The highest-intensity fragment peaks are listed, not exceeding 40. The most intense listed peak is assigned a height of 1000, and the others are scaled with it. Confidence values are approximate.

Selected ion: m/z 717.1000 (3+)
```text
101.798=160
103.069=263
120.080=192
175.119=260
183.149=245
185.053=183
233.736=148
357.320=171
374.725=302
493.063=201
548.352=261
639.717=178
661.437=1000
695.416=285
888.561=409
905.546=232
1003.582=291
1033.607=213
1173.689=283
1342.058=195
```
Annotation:
- y1, 175.12
- y4, 548.35
- y5, 661.44
- y7, 888.56
- y8, 1003.58
- y10, 1173.69
- b6, 695.42
- b8, 905.55
- b10, 1033.61
- immonium F, 120.08
Putative IDs: {"INRLPTPIAGLDNIILFLR": 0.99}
Matched intensity: 63%; Bond coverage: 9 of 18; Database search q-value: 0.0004; From protein: LIM and calponin homology domains-containing protein 1 (LIMCH1, Q9UPQ0); Location: 69-87; Order not shown by the fragments: I1-T6, P7-I8, N13-I14, L16-L18

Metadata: The sample was prepared from Homo sapiens. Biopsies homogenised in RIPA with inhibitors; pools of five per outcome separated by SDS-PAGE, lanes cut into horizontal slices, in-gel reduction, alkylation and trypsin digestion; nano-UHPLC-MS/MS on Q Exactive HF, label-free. Sample conditions: run type: fraction series; material: kidney cortex biopsy, pooled; fraction: gel slice 06. Peptides were produced with trypsin as the protease. Tandem mass spectra were obtained on Q Exactive HF.